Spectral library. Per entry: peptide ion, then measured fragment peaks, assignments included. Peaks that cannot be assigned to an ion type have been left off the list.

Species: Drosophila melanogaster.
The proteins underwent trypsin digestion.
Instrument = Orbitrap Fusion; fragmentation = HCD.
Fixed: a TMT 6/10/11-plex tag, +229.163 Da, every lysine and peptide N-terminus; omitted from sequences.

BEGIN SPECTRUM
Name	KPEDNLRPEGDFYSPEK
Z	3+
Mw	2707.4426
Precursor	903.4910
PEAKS
1398.680; 113 y10 iso1,
1397.677; 106 y10,
1171.583; 75 y8,
1062.019; 255 y16^2+ iso1,
1061.518; 123 y16^2+,
999.534; 238 y6,
928.550; 305 b4,
897.818; 63 p-NH3^3+,
891.459; 297 y13^2+ iso1,
890.957; 169 y13^2+,
855.966; 334 b11^2+ iso1,
855.465; 269 b11^2+,
852.466; 92 y5,
846.952; 50 b11-NH3^2+,
813.524; 45 b3,
769.941; 76 b9^2+ iso1,
769.440; 48 b9^2+,
689.403; 226 y4,
656.393; 124 b7^2+,
647.879; 93 b7-NH3^2+,
602.371; 439 y3,
587.428; 549 b1,
559.433; 193 a1,
521.800; 68 b5^2+,
505.318; 37 y2,
464.778; 81 b4^2+,
399.151; 57 int. PEGD,
376.275; 330 y1,
230.170; 1000 tag ion
END SPECTRUM
Conf.: firm, 99%

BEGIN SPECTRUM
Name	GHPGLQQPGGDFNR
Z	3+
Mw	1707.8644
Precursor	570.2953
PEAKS
1018.473; 28 y9,
1001.447; 43 y9-NH3,
890.414; 54 y8,
873.387; 100 y8-NH3,
872.404; 31 y8-H2O,
819.470; 85 b6,
791.475; 27 a6,
762.355; 719 y7,
745.328; 69 y7-NH3,
744.345; 25 y7-H2O,
691.411; 151 b5,
665.302; 241 y6,
663.416; 151 a5,
608.280; 53 y5,
588.242; 22 int. PGGDFN,
578.326; 182 b4,
551.258; 25 y4,
524.284; 25 int. PGLQQ,
474.267; 22 b7^2+,
474.199; 27 int. PGGDF,
436.705; 28 y8-H2O^2+,
436.231; 280 y3,
424.251; 1000 b2,
419.205; 33 y3-NH3,
410.238; 140 b6^2+,
396.256; 323 a2,
396.226; 97 int. PGLQ,
381.681; 61 y7^2+,
346.208; 152 b5^2+,
327.130; 78 int. PGGD,
289.666; 542 b4^2+,
289.163; 30 y2,
287.192; 173 b1,
272.136; 45 y2-NH3,
268.166; 78 int. PGL,
261.156; 60 b3^2+,
259.197; 22 a1,
257.125; 24 int. QQ,
242.150; 26 int. LQ,
230.171; 44 tag ion,
212.629; 40 b2^2+,
212.103; 26 int. PGG,
175.119; 99 y1,
155.082; 132 int. PG,
120.081; 29 imm. F
END SPECTRUM
Conf.: firm, 99%

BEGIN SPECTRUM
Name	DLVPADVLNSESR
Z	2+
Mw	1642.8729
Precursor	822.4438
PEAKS
1299.692; 183 y12,
1186.608; 138 y11,
1087.539; 900 y10,
1070.514; 61 y10-NH3,
1069.528; 55 y10-H2O,
1052.621; 42 b8,
990.486; 53 y9,
939.537; 133 b7,
919.449; 60 y8,
902.423; 21 y8-NH3,
840.468; 358 b6,
813.440; 47 p-H2O^2+,
804.422; 584 y7,
786.411; 28 y7-H2O,
725.441; 32 b5,
705.353; 62 y6,
610.320; 34 int. PADVLN,
592.269; 49 y5,
575.242; 60 y5-NH3,
557.350; 846 b3,
529.355; 236 a3,
496.277; 55 int. PADVL,
478.226; 55 y4,
461.199; 21 y4-NH3,
458.281; 1000 b2,
430.286; 341 a2,
391.194; 26 y3,
383.193; 113 int. VPAD,
345.197; 758 b1,
284.124; 158 int. PAD,
262.151; 270 y2,
245.124; 59 y2-NH3,
230.170; 321 tag ion,
228.134; 21 int. LN,
202.082; 21 int. NS,
175.119; 167 y1,
158.093; 47 y1-NH3
END SPECTRUM
Conf.: firm, 99%